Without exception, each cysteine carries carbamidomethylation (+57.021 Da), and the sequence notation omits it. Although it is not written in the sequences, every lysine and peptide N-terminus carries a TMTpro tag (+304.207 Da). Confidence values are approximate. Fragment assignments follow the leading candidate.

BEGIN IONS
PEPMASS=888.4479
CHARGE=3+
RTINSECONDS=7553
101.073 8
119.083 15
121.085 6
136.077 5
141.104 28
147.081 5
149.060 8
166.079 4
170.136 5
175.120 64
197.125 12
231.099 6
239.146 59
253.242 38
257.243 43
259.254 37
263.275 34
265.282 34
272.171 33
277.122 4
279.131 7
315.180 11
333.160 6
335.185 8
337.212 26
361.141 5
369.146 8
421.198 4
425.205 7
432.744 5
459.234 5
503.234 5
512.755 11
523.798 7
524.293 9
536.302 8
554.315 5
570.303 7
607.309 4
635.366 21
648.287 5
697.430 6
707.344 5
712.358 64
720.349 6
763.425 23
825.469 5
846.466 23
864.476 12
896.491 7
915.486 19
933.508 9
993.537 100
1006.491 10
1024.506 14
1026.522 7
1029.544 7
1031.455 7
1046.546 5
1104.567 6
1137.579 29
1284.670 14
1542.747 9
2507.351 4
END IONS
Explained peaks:
mz,ion
175.120,y1
272.171,y2
712.358,y6
896.491,y8
993.537,y9
536.302,b3
635.366,b4
763.425,b5
864.476,b6
1024.506,b7
1137.579,b8
1284.670,b9
1542.747,b11
1104.567,y10-17
846.466,b6-18
1006.491,b7-18
Candidate: SGSVQTCIFEEQPALPVEDPR
Confidence: confident, 99%
Other contenders: none close
Calculated mass: 2662.3233 Da; Precursor error: -0.5 ppm; Source protein: E3 ubiquitin-protein ligase (Nedd4, A0A9J7FSB8); Protein positions: 380-400

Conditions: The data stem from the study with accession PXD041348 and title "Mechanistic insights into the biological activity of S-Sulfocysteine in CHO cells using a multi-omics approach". The analysed material came from Cricetulus griseus. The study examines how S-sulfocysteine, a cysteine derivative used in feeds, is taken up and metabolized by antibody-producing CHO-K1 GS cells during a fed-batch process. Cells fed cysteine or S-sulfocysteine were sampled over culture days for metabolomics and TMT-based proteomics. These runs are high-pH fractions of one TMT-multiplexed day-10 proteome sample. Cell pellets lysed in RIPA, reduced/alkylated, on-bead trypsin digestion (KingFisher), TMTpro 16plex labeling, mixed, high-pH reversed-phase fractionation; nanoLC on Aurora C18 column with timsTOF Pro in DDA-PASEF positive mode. The sample: run type: fraction series; strain: CHO-K1 GS; material: cells; extract: tryptic peptides, high pH reversed-phase fraction; fraction: fraction 2. Proteins were digested with trypsin. Tandem mass spectra were obtained on timsTOF Pro.